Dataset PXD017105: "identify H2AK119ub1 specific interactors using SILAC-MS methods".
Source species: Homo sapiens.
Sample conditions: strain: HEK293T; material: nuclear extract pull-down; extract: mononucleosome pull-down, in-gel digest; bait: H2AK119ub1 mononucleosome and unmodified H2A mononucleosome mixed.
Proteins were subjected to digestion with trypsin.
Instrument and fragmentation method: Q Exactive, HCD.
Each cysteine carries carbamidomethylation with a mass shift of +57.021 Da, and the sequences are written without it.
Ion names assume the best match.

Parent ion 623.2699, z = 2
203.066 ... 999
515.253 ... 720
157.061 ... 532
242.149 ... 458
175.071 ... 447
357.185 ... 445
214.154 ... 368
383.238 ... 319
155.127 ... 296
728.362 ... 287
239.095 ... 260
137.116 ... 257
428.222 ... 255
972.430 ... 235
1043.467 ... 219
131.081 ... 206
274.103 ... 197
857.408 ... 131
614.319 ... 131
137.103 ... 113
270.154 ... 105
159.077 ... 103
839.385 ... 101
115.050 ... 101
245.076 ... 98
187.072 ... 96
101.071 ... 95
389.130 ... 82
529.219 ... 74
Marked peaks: 155.127 y1, 270.154 y2, 357.185 y3, 428.222 y4, 515.253 y5, 614.319 y6, 728.362 y7, 857.408 y8, 972.430 y9, 1043.467 y10, 203.066 b2, 274.103 b3, 389.130 b4, 137.116 y1-H2O, 839.385 y8-H2O, 175.071 a2, 131.081 int. SA-CO, 159.077 int. SA, 187.072 int. DA, 245.076 int. DE
Putative peptide: SDADENVSASDK(+8)
Posterior probability: 99%
Chemical formula: C41[13C]6H76N12[15N]2O25
Theoretical neutral mass: 1244.5248 Da
Explained intensity: 70%
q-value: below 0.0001
Protein match: DNA repair protein RAD50 (RAD50, Q92878)
Residues: 1167-1178
Observed mass: 1244.525 Da